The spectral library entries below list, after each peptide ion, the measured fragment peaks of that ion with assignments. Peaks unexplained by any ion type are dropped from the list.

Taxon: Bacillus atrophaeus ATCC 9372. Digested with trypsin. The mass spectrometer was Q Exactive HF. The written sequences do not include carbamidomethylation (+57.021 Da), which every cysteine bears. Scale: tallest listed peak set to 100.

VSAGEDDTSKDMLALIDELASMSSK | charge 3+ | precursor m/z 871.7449
185.129/13 <internal LA>
187.108/14 <b2>
199.181/19 <internal LI-CO>
201.124/8 <internal ID-CO>
227.175/14 <internal LI>
229.118/11 <internal ID>
234.145/9 <y2>
240.134/10 <b3-H2O>
321.178/23 <y3>
358.162/13 <internal IDE>
429.198/8 <internal DELA>
452.219/15 <y4>
488.254/7 <internal KDML>
539.249/44 <y5>
553.237/7 <b11++>
610.286/49 <y6>
675.294/9 <b13++>
723.367/25 <y7>
834.398/7 <y8-H2O>
852.409/33 <y8>
949.419/13 <y9-H2O>
967.438/100 <y9>
1080.523/81 <y10>
1105.463/19 <b11>
1193.600/33 <y11>
1236.496/17 <b12>
1264.652/29 <y12>
1349.601/10 <b13>
1420.613/21 <b14>
1533.697/8 <b15>
Match probability: 99%

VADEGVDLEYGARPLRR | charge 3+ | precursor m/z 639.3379
143.118/57 <a2>
157.108/6 <y1-H2O>
171.112/44 <b2>
175.119/72 <y1>
187.071/10 <internal AD>
217.081/9 <internal DE-CO>
245.076/21 <internal DE>
286.139/35 <b3>
302.099/13 <internal DEG>
401.165/4 <internal DEGV>
413.263/5 <y7++>
444.207/5 <a5>
472.203/6 <b5>
494.792/19 <y8++>
559.314/11 <y9++>
606.849/5 <y10-H2O++>
607.345/9 <y10-NH3++>
615.855/56 <y10++>
664.364/12 <y11-H2O++>
664.862/19 <y11-NH3++>
673.368/73 <y11++>
714.391/7 <y12-NH3++>
722.903/24 <y12++>
742.405/13 <y13-H2O++>
742.907/28 <y13-NH3++>
751.414/100 <y13++>
806.935/20 <y14-H2O++>
807.428/27 <y14-NH3++>
815.934/50 <y14++>
864.448/18 <y15-H2O++>
864.935/36 <y15-NH3++>
873.449/82 <y15++>
899.954/14 <y16-H2O++>
900.464/20 <y16-H2O++ isotope>
908.966/61 <y16++>
1328.711/7 <y11-NH3>
Match probability: 99%

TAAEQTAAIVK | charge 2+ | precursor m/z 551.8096
84.045/10 <E-H2O immonium>
84.081/26 <K-NH3 immonium>
86.097/28 <L/I immonium>
101.071/31 <Q immonium>
102.055/4 <E immonium>
129.102/32 <y1-H2O>
130.086/11 <y1-NH3>
143.081/5 <internal AA>
145.097/96 <a2>
147.112/25 <y1>
173.092/100 <b2>
201.087/20 <internal AE>
244.128/26 <b3>
246.180/17 <y2>
329.142/5 <internal AEQ>
355.157/6 <b4-H2O>
356.721/6 <y7-H2O++>
359.266/11 <y3>
373.166/5 <b4>
430.301/10 <y4>
483.215/6 <b5-H2O>
501.226/6 <b5>
501.335/13 <y5>
602.388/30 <y6>
712.438/4 <y7-H2O>
713.419/14 <y7-NH3>
730.444/30 <y7>
859.490/21 <y8>
930.521/38 <y9>
Match probability: 99%

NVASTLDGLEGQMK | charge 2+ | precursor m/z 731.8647
102.055/10 <E immonium>
129.102/41 <y1-H2O>
130.085/17 <y1-NH3>
147.111/26 <y1>
186.123/100 <a2>
214.118/69 <b2>
268.127/15 <b3-NH3>
285.154/29 <b3>
463.227/24 <y4>
592.266/16 <y5>
762.386/31 <y7>
877.408/39 <y8>
972.474/14 <y9-H2O>
990.477/23 <y9>
1091.524/12 <y10>
1178.568/39 <y11>
1249.601/54 <y12>
Match probability: 99%

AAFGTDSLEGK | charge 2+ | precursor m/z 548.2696
84.045/3 <E-H2O immonium>
84.081/18 <K-NH3 immonium>
86.097/20 <L/I immonium>
102.055/2 <E immonium>
115.087/30 <a2>
120.081/100 <F immonium>
129.102/28 <y1-H2O>
130.086/7 <y1-NH3>
143.081/21 <b2>
147.113/10 <y1>
159.077/2 <internal GT>
173.129/3 <internal SL-CO>
177.102/3 <internal FG-CO>
183.113/2 <internal SL-H2O>
186.123/3 <y2-H2O>
191.118/8 <internal AF-CO>
201.123/5 <internal SL>
204.134/18 <y2>
205.097/10 <internal FG>
219.113/3 <internal AF>
315.165/5 <y3-H2O>
333.176/8 <y3>
366.184/5 <y7-H2O++>
394.693/7 <y8-H2O++>
446.261/4 <y4>
468.227/16 <y9-H2O++>
477.232/4 <y9++>
533.292/11 <y5>
648.316/13 <y6>
731.359/2 <y7-H2O>
749.365/18 <y7>
788.377/12 <y8-H2O>
806.387/45 <y8>
935.447/4 <y9-H2O>
953.454/17 <y9>
Match probability: 99%